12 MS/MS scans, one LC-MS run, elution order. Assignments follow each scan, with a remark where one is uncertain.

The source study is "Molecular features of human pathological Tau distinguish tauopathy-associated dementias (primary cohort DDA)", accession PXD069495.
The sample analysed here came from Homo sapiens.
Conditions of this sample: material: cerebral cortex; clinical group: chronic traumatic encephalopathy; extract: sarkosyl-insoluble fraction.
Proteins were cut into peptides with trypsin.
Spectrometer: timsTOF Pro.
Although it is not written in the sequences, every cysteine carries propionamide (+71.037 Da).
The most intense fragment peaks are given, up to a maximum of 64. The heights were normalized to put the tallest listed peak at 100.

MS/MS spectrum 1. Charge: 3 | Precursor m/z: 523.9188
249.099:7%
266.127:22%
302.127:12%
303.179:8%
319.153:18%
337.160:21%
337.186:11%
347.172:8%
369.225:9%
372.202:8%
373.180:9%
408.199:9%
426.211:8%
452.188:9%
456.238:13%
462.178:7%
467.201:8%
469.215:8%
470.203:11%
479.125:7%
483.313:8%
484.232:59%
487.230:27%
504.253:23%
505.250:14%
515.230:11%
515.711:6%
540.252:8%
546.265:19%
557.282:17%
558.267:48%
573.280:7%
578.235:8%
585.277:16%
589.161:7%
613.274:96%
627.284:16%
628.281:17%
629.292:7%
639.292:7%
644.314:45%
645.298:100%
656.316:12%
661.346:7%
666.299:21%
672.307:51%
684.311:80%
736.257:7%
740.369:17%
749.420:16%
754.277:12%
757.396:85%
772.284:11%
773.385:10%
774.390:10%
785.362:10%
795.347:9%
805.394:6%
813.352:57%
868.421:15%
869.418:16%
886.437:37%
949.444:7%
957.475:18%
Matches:
1. HQAFEAELSANQS[Dehydrated]R (confidence 30%)
2. HQAFEAELS[Dehydrated]ANQSR (confidence 20%)
3. anything else (confidence 50%)
Fragment annotation for the first candidate:
  249.099 b2-NH3
  266.127 b2
  319.153 b3-H2O
  337.160 b3
  347.172 internal QAF
  372.202 y3
  456.238 a4
  467.201 b4-NH3
  469.215 y4-NH3
  484.232 b4
  540.252 y5-NH3
  557.282 y5
  585.277 a5
  613.274 b5
  627.284 y6-NH3
  644.314 y6
  656.316 a6
  666.299 b6-H2O
  684.311 b6
  740.369 y7-NH3
  757.396 y7
  785.362 a7
  795.347 b7-H2O
  813.352 b7
  868.421 y8-H2O
  869.418 y8-NH3
  886.437 y8
  957.475 y9

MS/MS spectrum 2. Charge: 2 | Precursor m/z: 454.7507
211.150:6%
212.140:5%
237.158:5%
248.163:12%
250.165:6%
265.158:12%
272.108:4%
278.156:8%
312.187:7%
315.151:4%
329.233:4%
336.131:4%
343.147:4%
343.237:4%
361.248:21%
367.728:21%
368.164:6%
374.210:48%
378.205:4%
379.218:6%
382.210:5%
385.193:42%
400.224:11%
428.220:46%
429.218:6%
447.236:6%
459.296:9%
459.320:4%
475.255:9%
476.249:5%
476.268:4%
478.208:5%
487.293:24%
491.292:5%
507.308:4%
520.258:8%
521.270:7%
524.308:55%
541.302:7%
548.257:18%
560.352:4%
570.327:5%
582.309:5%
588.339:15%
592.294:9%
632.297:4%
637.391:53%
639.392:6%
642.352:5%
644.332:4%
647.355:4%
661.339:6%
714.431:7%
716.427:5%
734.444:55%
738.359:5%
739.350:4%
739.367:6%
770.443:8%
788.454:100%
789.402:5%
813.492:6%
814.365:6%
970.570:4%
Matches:
1. CPLYITK (confidence 95%)
Fragment annotation:
  248.163 y2
  272.108 b2
  343.237 y3-H2O
  361.248 y3
  367.728 y6^2
  374.210 internal PLY
  378.205 internal YIT
  385.193 b3
  487.293 internal PLYI
  491.292 internal LYIT
  520.258 a4
  524.308 y4
  548.257 b4
  588.339 internal PLYIT
  637.391 y5
  661.339 b5
  716.427 y6-H2O
  734.444 y6

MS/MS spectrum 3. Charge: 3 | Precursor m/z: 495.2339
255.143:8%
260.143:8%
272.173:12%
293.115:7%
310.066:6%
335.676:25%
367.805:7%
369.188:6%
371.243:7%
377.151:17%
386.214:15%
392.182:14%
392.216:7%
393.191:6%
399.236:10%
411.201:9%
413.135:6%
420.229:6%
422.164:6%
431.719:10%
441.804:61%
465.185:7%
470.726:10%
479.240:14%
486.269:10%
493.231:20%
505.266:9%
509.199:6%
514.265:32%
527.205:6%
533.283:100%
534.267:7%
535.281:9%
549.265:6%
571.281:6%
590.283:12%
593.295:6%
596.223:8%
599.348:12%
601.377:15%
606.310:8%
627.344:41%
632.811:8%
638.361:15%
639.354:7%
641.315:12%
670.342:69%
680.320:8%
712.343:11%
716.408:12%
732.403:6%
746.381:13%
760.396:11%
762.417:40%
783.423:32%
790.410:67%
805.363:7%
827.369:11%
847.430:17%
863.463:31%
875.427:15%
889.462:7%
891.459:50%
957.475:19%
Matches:
1. DSN[Ammonia-loss]NLCLHFNPR (confidence 40%)
2. DSNN[Ammonia-loss]LCLHFNPR (confidence 35%)
3. anything else (confidence 25%)
Fragment annotation for the first candidate:
  255.143 y2-NH3
  272.173 y2
  335.676 y5^2
  369.188 y3-NH3
  386.214 y3
  392.216 y6^2
  470.726 y7-NH3^2
  479.240 y7^2
  509.199 b5-H2O
  527.205 b5
  533.283 y4
  632.811 y10-NH3^2
  641.315 y10^2
  670.342 y5
  783.423 y6
  957.475 y7

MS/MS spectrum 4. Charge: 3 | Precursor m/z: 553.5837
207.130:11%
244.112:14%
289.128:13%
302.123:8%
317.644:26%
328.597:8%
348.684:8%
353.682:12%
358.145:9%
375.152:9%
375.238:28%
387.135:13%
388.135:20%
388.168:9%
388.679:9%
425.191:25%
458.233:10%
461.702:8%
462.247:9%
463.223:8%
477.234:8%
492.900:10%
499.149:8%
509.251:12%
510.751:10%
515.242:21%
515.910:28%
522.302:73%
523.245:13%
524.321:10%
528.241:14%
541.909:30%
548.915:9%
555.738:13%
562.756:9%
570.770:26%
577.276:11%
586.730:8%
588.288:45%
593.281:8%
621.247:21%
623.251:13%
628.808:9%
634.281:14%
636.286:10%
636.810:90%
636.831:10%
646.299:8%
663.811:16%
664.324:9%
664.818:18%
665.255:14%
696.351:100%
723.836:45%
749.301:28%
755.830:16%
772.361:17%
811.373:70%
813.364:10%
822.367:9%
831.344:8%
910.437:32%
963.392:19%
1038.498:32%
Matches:
1. DPCPHQVDCFLSR (confidence 99%)
Fragment annotation:
  302.123 b5-H2O^2
  348.684 y5^2
  375.152 b6^2
  375.238 y3
  387.135 b3
  462.247 internal PHQV
  510.751 y8-H2O^2
  515.242 y12^3
  522.302 y4
  577.276 internal PHQVD
  588.288 y9^2
  621.247 b5
  636.810 y10^2
  696.351 y5
  723.836 y11^2
  749.301 b6
  772.361 y12^2
  811.373 y6
  831.344 b7-NH3
  910.437 y7
  963.392 b8
  1038.498 y8

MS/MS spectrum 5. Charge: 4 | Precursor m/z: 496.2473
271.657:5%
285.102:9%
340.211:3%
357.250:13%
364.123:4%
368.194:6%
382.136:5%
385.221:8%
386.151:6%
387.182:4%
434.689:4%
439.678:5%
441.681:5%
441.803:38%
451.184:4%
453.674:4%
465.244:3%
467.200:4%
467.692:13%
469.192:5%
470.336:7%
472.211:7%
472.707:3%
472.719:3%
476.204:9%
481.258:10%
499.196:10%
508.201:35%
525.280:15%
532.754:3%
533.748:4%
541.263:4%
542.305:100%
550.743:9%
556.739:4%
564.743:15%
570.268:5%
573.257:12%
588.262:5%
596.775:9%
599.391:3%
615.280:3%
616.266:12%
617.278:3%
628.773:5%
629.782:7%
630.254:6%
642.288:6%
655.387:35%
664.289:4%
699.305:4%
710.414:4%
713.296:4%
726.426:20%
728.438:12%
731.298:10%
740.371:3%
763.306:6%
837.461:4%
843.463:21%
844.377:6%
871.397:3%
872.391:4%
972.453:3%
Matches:
1. M[Oxidation]HTTFEHDIQALGT[Dehydrated]QVR (confidence 85%)
2. anything else (confidence 15%)
Fragment annotation:
  271.657 y5^2
  285.102 b2
  364.123 internal EHD-H2O
  368.194 internal GT[Dehydrated]QV
  382.136 internal EHD
  385.221 y3-NH3
  386.151 b3
  441.681 b7-H2O^2
  469.192 b4-H2O
  499.196 b8-H2O^2
  508.201 b8^2
  525.280 y5-NH3
  542.305 y5
  564.743 b9^2
  570.268 b15^3
  616.266 b5-H2O
  628.773 b10^2
  655.387 y6
  664.289 b11^2
  726.426 y7
  763.306 b6
  837.461 y8-NH3

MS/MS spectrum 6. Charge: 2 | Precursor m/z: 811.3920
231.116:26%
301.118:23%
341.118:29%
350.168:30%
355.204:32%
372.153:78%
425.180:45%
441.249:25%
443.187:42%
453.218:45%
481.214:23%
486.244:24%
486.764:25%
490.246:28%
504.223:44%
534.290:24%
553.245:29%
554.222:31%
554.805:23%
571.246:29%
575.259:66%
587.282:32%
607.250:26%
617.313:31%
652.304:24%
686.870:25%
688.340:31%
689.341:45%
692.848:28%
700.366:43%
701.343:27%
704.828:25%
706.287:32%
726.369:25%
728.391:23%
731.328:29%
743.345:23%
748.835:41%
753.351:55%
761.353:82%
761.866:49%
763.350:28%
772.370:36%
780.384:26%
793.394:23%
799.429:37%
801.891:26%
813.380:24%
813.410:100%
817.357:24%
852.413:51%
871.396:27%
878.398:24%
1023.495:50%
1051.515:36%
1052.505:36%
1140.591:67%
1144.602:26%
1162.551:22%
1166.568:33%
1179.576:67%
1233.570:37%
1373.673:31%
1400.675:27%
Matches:
1. DGGAAAQSLYIANHAY (confidence 90%)
Fragment annotation:
  301.118 b4
  372.153 b5
  425.180 b6-H2O
  443.187 b6
  504.223 y4
  553.245 b7-H2O
  554.222 b7-NH3
  571.246 b7
  575.259 y5
  688.340 y6
  753.351 b9-H2O
  1051.515 y9
  1162.551 y10-NH3
  1179.576 y10
  1233.570 y11-NH3

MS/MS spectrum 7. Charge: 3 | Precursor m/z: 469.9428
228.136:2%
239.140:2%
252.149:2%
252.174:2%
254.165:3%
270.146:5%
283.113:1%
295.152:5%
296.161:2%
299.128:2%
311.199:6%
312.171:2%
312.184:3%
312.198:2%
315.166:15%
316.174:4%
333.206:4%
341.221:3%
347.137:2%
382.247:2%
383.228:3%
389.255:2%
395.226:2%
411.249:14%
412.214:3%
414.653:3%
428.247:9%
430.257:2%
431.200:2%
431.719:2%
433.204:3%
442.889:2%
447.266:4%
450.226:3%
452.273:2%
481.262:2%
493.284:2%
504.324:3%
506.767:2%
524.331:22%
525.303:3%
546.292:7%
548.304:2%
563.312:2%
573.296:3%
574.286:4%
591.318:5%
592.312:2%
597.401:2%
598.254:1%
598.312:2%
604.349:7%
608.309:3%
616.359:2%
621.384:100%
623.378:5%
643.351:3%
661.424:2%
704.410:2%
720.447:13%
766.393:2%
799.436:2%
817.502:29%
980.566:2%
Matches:
1. SNLLYPVPLVHR (confidence 99%)
Fragment annotation:
  228.136 internal NL
  295.152 y2-NH3
  311.199 y5^2
  312.184 y2
  315.166 b3
  341.221 internal NLL
  411.249 y3
  428.247 b4
  524.331 y4
  573.296 b5-H2O
  574.286 b5-NH3
  591.318 b5
  604.349 y5-NH3
  621.384 y5
  704.410 parent^2
  720.447 y6
  817.502 y7
  980.566 y8

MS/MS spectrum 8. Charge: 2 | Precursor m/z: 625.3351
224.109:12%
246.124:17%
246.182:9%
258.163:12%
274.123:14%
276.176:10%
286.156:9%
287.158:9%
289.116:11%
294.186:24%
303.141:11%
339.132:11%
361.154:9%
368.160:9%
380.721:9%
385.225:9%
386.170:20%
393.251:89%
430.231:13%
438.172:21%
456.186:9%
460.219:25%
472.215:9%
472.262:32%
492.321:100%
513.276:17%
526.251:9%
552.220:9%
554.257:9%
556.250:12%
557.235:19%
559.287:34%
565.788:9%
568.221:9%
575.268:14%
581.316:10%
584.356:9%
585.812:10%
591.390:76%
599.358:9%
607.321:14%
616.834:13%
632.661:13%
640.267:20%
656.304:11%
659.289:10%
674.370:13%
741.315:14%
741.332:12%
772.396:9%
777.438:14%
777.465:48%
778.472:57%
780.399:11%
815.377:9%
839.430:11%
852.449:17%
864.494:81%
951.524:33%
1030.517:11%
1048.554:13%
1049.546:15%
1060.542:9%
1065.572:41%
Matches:
1. T[Dehydrated]TNSSWVVVFK (confidence 45%)
2. TT[Dehydrated]NSSWVVVFK (confidence 45%)
Fragment annotation for the first candidate:
  258.163 internal WV-CO
  286.156 internal WV
  289.116 internal NSS
  294.186 y2
  361.154 internal SSW
  368.160 b4-H2O
  380.721 y6-NH3^2
  385.225 internal WVV
  386.170 b4
  393.251 y3
  460.219 internal SSWV
  492.321 y4
  591.390 y5
  659.289 b6
  741.315 b7-NH3
  777.465 y6
  864.494 y7
  951.524 y8
  1048.554 y9-NH3
  1065.572 y9

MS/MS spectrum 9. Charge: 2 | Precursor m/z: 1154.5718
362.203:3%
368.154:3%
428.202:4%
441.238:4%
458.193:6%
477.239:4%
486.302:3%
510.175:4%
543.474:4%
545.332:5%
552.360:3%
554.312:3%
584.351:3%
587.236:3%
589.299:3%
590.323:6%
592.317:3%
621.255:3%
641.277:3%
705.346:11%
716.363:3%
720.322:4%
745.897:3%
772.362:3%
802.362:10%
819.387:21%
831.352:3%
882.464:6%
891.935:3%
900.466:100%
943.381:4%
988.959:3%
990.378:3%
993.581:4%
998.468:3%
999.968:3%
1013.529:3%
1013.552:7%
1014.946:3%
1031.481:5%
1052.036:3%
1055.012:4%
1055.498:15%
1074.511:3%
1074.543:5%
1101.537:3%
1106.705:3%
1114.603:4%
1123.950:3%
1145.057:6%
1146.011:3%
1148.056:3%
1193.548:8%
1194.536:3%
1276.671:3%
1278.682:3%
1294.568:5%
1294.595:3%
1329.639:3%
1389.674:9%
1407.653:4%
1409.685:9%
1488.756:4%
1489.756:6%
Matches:
1. VVYDLDNPNYTIPEEGDILK with an M+1 precursor (confidence 80%)
2. VVYDLDNPN[Deamidated]YTIPEEGDILK (confidence 10%)
Fragment annotation for the first candidate:
  362.203 b3
  441.238 internal TIPE
  477.239 b4
  545.332 y5
  589.299 internal PNYTI
  590.323 b5
  641.277 internal PEEGDI
  705.346 b6
  802.362 b7-NH3
  819.387 b7
  882.464 y8-H2O
  900.466 y8
  1013.552 y9
  1055.012 y18^2
  1114.603 y10
  1145.057 parent-H2O^2
  1193.548 b10
  1294.595 b11
  1389.674 b12-H2O
  1488.756 y13
  1489.756 y13 13C

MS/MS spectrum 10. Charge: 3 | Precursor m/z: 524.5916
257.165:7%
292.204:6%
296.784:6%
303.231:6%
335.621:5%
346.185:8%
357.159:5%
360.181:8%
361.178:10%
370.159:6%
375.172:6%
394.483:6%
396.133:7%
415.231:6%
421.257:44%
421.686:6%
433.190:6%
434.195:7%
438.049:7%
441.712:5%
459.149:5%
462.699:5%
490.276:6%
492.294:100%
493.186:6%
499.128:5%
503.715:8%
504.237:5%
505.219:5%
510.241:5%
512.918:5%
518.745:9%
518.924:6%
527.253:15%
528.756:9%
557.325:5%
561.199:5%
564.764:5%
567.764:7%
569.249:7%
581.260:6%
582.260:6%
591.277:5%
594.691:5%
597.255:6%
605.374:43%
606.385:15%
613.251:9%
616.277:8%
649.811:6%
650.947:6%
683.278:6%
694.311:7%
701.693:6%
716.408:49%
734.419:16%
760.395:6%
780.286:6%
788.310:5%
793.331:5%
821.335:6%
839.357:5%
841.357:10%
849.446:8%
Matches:
1. KVESLLDELAFVR and an iron(III) ion in place of three protons (+52.911 Da), position not fixed by the fragments (confidence 90%)
Fragment annotation:
  257.165 y2-NH3
  421.257 y3
  492.294 y4
  518.924 parent-NH3^3
  557.325 b5
  564.764 y9^2
  605.374 y5
  716.408 y6-H2O
  734.419 y6
  821.335 b7-NH3

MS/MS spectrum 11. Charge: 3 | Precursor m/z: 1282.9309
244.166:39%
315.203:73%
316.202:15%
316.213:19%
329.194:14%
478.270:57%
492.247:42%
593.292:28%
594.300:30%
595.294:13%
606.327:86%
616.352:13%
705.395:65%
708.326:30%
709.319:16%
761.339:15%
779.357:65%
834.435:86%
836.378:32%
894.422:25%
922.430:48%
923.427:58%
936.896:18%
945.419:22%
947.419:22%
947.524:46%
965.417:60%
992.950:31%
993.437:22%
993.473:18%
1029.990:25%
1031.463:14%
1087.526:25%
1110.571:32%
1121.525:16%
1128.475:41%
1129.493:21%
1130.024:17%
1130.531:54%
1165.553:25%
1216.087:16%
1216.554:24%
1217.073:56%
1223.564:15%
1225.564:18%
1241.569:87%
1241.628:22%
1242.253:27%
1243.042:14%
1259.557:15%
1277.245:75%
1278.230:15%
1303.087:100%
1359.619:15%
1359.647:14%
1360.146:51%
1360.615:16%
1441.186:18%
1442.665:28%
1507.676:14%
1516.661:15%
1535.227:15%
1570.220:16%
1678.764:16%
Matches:
1. SIQYTDAGEYICTASNTIGQDSQSMYLEVQYAPK with an M+1 precursor (confidence 90%)
Fragment annotation:
  244.166 y2
  315.203 y3
  478.270 y4
  492.247 b4
  593.292 b5
  594.300 b5 13C
  606.327 y5
  705.395 y6
  708.326 b6
  761.339 b7-H2O
  779.357 b7
  834.435 y7
  836.378 b8
  922.430 y16^2
  947.419 b9-H2O
  947.524 y8
  965.417 b9
  1110.571 y9
  1121.525 y20-NH3^2
  1128.475 b10
  1130.024 y20^2
  1130.531 y20^2 13C
  1165.553 y21^2
  1216.087 y22^2
  1223.564 b11-H2O
  1241.569 b11
  1241.628 y10
  1303.087 y23^2
  1359.647 y24^2
  1360.146 y24^2 13C
  1441.186 y25^2
  1516.661 b13

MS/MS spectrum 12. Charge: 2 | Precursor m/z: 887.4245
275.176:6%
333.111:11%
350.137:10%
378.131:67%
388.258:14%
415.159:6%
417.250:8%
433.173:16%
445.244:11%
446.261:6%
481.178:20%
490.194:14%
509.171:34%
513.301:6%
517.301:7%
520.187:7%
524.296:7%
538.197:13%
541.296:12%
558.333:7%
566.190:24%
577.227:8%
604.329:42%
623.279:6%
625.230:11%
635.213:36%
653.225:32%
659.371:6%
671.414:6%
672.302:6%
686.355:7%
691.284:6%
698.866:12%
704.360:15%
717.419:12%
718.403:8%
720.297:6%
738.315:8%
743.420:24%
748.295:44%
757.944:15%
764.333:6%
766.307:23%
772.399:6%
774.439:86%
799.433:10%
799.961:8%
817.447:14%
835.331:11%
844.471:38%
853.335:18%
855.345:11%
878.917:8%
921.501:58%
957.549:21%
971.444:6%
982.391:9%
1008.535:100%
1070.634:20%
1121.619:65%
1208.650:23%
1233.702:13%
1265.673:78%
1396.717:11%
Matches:
1. N[Deamidated]DFMGSLSFGISELQK (confidence 99%)
Fragment annotation:
  275.176 y2
  350.137 a3
  378.131 b3
  388.258 y3
  481.178 a4
  509.171 b4
  517.301 y4
  538.197 a5
  566.190 b5
  604.329 y5
  625.230 a6
  635.213 b6-H2O
  653.225 b6
  698.866 y13^2
  717.419 y6
  738.315 a7
  748.295 b7-H2O
  766.307 b7
  772.399 y14^2
  774.439 y7
  835.331 b8-H2O
  853.335 b8
  878.917 parent-NH3^2
  921.501 y8
  982.391 b9-H2O
  1008.535 y9
  1121.619 y10
  1208.650 y11
  1265.673 y12
  1396.717 y13